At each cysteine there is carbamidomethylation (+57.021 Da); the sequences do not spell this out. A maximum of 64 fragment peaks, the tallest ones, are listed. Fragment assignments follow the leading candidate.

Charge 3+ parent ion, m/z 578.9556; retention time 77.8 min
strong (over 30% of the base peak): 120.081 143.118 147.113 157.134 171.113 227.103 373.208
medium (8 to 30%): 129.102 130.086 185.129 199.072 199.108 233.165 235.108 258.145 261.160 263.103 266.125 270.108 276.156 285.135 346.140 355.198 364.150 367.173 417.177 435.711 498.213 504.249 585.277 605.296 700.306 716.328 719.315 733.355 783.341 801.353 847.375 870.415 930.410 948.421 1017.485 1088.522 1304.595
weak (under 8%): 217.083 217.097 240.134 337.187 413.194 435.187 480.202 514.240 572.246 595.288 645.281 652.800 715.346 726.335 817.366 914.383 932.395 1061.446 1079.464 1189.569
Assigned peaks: y1 +K at 147.113, y2 +E at 276.156, y3 +P at 373.208, y4 +M at 504.249, y5 +T at 605.296, y6 +Q at 733.355, y7 +H at 870.415, y7²⁺ at 435.711, y8 +F at 1017.485, y9 +A at 1088.522, y10 +T at 1189.569, y10²⁺ at 595.288, y11 +D at 1304.595, y11²⁺ at 652.800, y12²⁺ +F at 726.335, b2 +VA at 171.113, y1-H2O at 129.102, y1-NH3 at 130.086, y2-H2O at 258.145, y3-H2O at 355.198, y6-H2O at 715.346, y6-NH3 at 716.328, a2 at 143.118, internal AI-CO at 157.134, internal AI at 185.129, internal DT-H2O at 199.072, internal PE-CO at 199.108, internal DT at 217.083, internal PE at 227.103, internal IF-CO at 233.165, internal FD-CO at 235.108, internal IF at 261.160, internal FD at 263.103, internal HQ at 266.125, internal FH at 285.135, internal FDT-H2O at 346.140, internal FDT at 364.150, internal HQT at 367.173, internal FHQ at 413.194, internal FDTA at 435.187, internal HQTM at 498.213, internal FHQT at 514.240, imm(F) at 120.081
Interpretation: VAIFDTAFHQTMPEK (0.99)
PTMs: none; Bond coverage: 13 of 14; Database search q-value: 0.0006; From protein: Acetate kinase (ackA, Q931P6); Residues: 143-157; Species: Staphylococcus aureus; Termini: one end was not made by the enzyme; Residues the ladder does not order: V1-A2

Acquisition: Sample: Staphylococcus aureus. Sample conditions: strain: SA191REV (sequence type 239); material: cells; medium: LB. Digestion enzyme: trypsin. Analysis was carried out on Q Exactive HF.